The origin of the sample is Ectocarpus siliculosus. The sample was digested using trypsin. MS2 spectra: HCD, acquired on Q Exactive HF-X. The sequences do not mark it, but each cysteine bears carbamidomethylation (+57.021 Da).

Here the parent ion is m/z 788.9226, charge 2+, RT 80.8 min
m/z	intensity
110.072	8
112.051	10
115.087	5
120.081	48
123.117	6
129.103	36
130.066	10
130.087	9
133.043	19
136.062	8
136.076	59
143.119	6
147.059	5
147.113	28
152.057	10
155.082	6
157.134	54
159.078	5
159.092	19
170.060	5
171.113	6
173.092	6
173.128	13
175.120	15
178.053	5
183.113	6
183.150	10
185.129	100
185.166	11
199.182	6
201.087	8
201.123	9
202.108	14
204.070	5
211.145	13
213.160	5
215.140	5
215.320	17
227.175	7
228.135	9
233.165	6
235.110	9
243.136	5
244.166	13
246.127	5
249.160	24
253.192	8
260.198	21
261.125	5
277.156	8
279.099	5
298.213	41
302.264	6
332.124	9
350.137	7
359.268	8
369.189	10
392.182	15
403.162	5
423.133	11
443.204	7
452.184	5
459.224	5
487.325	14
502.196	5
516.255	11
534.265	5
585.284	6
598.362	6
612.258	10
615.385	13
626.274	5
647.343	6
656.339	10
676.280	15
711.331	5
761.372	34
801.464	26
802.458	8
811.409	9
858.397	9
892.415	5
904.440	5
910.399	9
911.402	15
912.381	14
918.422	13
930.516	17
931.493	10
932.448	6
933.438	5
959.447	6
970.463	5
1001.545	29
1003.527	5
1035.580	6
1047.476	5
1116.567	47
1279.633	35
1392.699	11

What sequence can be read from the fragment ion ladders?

The neutral mass calculated from the precursor m/z 788.9226 and charge 2+ is 1575.831 Da.

y ladder, read from the C-terminal end, beginning with water plus a proton (19.018):
y1 147.113: +128.095 = K
y2 260.198: +113.085 = L/I
y3 359.268: +99.070 = V
y4 487.325: +128.057 = Q
y5 615.385: +128.060 = Q
y6 801.464: +186.079 = W
y7 930.516: +129.052 = E
y8 1001.545: +71.029 = A
y9 1116.567: +115.022 = D
y10 1279.633: +163.066 = Y
What is left from the last y ion to MH+: 297.20 = a gap of unknown composition

b-ion series, N-terminus onward, starting at 1.007 (a proton):
b2 185.129: +184.122 = a gap (could be A + L/I, in either order)
b3 298.213: +113.084 = L/I
b(n) 647.343: +349.130 = a gap (could be W + Y, in either order)

Partial sequence: <gap 184.122>LYDAEWQQVLK. L = Leu or Ile.

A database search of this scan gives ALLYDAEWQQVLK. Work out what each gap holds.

- AL: calculated 184.121, observed 184.122
The whole peptide comes to 1575.830 Da, against 1575.831 measured.

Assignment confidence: very high
Ion assignments: b2 = 185.129; immonium Y = 136.076; a2 = 157.134; y9 = 1116.567; b3 = 298.213; y1-H2O = 129.103; y10 = 1279.633; y8 = 1001.545; y1 = 147.113; y6 = 801.464; internal LY-CO = 249.160; y2 = 260.198; immonium W = 159.092; y7 = 930.516; internal LYD = 392.182; y4 = 487.325; y5 = 615.385; internal VL-CO = 185.166; internal QV = 228.135; y1-NH3 = 130.087; y3 = 359.268; internal AE = 201.087; internal LY = 277.156; internal WQQ = 443.204; internal YDA = 350.137; internal LL = 227.175; internal LL-CO = 199.182; b6 = 647.343; internal AE-CO = 173.092; y5-NH3 = 598.362; internal YD = 279.099; internal VL = 213.160; internal DAEW = 502.196